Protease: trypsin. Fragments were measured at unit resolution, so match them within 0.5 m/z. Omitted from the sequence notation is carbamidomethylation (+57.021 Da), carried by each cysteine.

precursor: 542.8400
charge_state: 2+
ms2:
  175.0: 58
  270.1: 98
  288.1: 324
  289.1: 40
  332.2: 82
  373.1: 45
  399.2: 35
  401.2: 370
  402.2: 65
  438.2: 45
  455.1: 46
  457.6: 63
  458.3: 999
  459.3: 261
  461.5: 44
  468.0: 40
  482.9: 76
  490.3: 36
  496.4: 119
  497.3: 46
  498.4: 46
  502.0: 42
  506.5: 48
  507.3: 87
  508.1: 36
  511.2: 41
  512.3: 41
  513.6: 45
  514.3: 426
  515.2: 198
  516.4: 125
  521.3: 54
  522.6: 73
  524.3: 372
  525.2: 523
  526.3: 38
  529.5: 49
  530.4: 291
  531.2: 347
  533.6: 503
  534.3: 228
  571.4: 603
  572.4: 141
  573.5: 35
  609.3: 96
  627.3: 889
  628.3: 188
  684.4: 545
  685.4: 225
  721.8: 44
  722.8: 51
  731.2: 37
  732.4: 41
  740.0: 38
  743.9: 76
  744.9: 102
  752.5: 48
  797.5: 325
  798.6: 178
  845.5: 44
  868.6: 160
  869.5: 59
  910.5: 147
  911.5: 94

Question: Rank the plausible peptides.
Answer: {"DTALLLGLIR": "99%"}

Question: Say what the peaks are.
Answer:
175.0	y1+
458.3	y4+
571.4	y5+
684.4	y6+
797.5	y7+
868.6	y8+
514.3	b5+
627.3	b6+
910.5	b9+
270.1	b3-H2O+
609.3	b6-H2O+
373.1	a4+
288.1	b3+ or y2+
401.2	b4+ or y3+
533.6	prec-H2O++
459.3	y4+ isotope
515.2	b5+ isotope
572.4	y5+ isotope
628.3	b6+ isotope
685.4	y6+ isotope
798.6	y7+ isotope
869.5	y8+ isotope
911.5	b9+ isotope

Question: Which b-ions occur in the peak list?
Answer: b5, b6 and b9.

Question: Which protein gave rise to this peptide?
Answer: Uncharacterized protein (CHLRE_07g324000v5, A0A2K3DJ82), residues 792 to 801.

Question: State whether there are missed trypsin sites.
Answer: No.

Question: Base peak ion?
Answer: mz=458.3; ion=y4+; description=the last 4 residues (GLIR), charge 1+